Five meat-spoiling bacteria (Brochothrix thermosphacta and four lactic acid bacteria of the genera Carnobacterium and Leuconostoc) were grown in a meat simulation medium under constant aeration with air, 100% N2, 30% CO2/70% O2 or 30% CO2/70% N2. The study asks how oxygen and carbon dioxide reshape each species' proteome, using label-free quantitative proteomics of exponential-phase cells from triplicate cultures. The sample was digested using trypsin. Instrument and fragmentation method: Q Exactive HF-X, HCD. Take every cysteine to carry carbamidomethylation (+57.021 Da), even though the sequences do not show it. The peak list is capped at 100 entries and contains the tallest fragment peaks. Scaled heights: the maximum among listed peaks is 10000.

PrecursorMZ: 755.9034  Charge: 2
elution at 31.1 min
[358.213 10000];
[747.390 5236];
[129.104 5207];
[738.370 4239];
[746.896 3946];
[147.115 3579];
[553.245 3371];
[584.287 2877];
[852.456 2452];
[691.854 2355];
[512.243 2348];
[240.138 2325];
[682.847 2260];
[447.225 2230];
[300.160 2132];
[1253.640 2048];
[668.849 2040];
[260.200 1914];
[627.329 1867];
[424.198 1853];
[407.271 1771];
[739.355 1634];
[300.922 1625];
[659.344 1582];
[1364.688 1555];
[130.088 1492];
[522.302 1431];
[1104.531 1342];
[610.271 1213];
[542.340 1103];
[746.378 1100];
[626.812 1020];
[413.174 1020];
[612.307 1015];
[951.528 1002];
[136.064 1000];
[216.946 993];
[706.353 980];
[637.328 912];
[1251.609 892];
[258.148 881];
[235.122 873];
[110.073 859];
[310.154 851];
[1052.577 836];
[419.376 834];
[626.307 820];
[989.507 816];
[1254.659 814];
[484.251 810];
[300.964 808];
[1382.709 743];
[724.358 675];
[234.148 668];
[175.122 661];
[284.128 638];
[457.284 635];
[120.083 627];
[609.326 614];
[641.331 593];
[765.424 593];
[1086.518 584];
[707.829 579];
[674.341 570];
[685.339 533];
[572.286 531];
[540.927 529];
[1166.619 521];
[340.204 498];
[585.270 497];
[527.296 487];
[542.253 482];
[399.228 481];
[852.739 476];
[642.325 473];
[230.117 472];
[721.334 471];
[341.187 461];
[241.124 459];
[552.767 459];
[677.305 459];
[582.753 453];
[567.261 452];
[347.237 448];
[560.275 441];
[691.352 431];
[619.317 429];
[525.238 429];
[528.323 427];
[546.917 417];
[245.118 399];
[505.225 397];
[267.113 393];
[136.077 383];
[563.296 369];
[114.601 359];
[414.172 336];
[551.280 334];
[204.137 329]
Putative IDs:
#1 KESNTVSKDDFIK - very strong, 99%
Modified residues: none
Molecular formula: C65H107N17O24
Monoisotopic mass: 1509.7675 Da
Cleavages seen: 12 of 12
Measured neutral mass: 1509.792 Da
Residues whose order the peaks leave open: none
Peak annotations:
120.083,imm. F
129.104,y1-H2O
130.088,y1-NH3
147.115,y1
240.138,b2-H2O
241.124,b2-NH3
258.148,b2
260.200,y2
407.271,y3
522.302,y4
552.767,b10^2+
560.275,b5
619.317,y5-H2O
626.307,b11^2+
626.812,b11^2+ iso1
627.329,y11^2+
637.328,y5
641.331,b6-H2O
659.344,b6
674.341,b12-NH3^2+
682.847,b12^2+
691.854,y12^2+
746.378,b7
746.896,parent-H2O^2+
747.390,parent-NH3^2+
765.424,y6
852.456,y7
951.528,y8
989.507,b9
1052.577,y9
1086.518,b10-H2O
1104.531,b10
1166.619,y10
1251.609,b11
1364.688,b12
1382.709,y12